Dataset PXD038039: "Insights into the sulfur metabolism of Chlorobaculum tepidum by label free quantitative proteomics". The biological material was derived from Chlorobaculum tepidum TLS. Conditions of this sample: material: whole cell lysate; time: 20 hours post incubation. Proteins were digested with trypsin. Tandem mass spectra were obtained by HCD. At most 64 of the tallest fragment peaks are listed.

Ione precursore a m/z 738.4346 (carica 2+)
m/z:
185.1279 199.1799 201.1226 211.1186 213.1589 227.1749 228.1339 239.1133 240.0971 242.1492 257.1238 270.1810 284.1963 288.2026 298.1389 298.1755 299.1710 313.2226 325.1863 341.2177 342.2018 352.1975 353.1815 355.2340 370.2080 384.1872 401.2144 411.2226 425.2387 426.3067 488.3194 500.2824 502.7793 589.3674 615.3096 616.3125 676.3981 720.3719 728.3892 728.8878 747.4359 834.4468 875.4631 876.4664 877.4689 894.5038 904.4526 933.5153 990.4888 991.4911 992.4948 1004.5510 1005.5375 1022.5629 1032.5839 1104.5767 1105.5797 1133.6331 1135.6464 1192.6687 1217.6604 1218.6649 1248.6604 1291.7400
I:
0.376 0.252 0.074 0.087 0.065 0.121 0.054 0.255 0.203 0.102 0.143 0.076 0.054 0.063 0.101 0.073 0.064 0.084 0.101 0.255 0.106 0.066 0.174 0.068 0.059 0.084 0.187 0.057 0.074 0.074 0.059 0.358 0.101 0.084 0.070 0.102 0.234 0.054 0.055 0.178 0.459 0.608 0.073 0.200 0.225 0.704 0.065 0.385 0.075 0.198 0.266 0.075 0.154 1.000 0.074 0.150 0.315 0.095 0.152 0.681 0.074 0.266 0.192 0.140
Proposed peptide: ALVGIQFASTTVLR
Assignment confidence: 99%
Other candidates: none
Modified residues: none
Formula: C67H114N18O19
Precursor error: +2.6 ppm
Intensity explained: 46%
Bonds covered: 10 of 13
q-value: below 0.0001
From protein: UPF0324 membrane protein CT0845 (CT0845, Q8KE45)
Position in protein: 82-95
Interpreted peaks:
  1022.5629 y9
  894.5038 y8
  1192.6687 y11
  747.4359 y7
  185.1279 b2
  341.2177 b4
  676.3981 y6
  877.4689 y8-NH3
  1005.5375 y9-NH3
  1135.6464 y10
  1291.7400 y12
  242.1492 int(IQ)
  502.7793 y9-H2O++
  313.2226 a4
  589.3674 y5
  270.1810 int(LVG)
  1004.5510 y9-H2O
  201.1226 int(TV)
  213.1589 int(LV)
  299.1710 int(GIQ)
  288.2026 y2
  488.3194 y4
  284.1963 b3
Probably mixed in: QQILDFIDVPER (2+, m/z 736.89): b2 257.1238, b3 370.2080, y3 401.2144, y4 500.2824, y5 615.3096, y6 728.3892, y7 875.4631, y8 990.4888